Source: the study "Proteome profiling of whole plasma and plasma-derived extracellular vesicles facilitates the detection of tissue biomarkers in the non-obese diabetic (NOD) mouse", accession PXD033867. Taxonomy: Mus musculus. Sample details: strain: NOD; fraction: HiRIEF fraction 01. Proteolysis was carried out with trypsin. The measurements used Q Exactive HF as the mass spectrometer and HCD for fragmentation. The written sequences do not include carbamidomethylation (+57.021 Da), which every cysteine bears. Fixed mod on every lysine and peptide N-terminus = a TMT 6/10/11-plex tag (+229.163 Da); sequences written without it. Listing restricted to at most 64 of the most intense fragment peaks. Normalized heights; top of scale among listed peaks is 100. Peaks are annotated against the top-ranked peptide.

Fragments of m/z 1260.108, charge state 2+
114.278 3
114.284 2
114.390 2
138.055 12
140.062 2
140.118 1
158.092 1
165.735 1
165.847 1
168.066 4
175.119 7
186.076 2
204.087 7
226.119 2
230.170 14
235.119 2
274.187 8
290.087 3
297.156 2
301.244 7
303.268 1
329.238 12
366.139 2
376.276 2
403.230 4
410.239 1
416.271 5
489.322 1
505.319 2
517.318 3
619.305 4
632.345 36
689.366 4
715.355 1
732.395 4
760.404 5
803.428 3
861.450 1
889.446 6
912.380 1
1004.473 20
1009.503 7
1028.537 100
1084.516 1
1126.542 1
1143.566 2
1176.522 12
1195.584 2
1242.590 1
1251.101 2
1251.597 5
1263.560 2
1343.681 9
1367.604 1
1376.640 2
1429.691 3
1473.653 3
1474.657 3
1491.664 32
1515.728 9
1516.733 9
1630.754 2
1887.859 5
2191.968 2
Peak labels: y(1) +R at 175.119, y(2) +V at 274.187, y(3) +E at 403.230, y(5) +SE at 619.305, y(6) +L at 732.395, y(7) +A at 803.428, y(9) +PQ at 1028.537, y(10) +D at 1143.566, y(12) +SL at 1343.681, y(14) +GD at 1515.728, y(15) +D at 1630.754, y(18) +GAE at 1887.859, b(1) +V at 329.238, b(2) +S at 416.271, b(3) +T at 517.318, b(4) +D at 632.345, b(5) +G at 689.366, b(6) +A at 760.404, b(7) +E at 889.446, b(8) +D at 1004.473, b(10) +GD at 1176.522, b(11) +S at 1263.560, b(12) +L at 1376.640, b(13) +D at 1491.664, y(1)-NH3 at 158.092, y(6)-NH3 at 715.355, y(10)-NH3 at 1126.542, b(13)-H2O at 1473.653, a(1) at 301.244, a(3) at 489.322, a(7) at 861.450, precursor-H2O²⁺ at 1251.101, precursor-NH3²⁺ at 1251.597, internal PQ at 226.119, internal PQA at 297.156, internal PQAL at 410.239, tag ion at 230.170, b(13)-H2O+i at 1474.657, y(14)+i at 1516.733
Peptide: VSTDGAEDGDSLDPQALSEEVR
Certainty: 99%
Other contenders: -
Modifications: only the fixed ones
Calculated monoisotopic mass: 2518.1874 Da
Share of listed intensity explained: 83%
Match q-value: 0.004
Protein: Apolipoprotein A-V (Apoa5, Q8C7G5)
Protein's organism: Mus musculus
Precursor neutral mass: 2518.201 Da
Stretches of unproven order: G9-D10, P14-Q15, S18-E19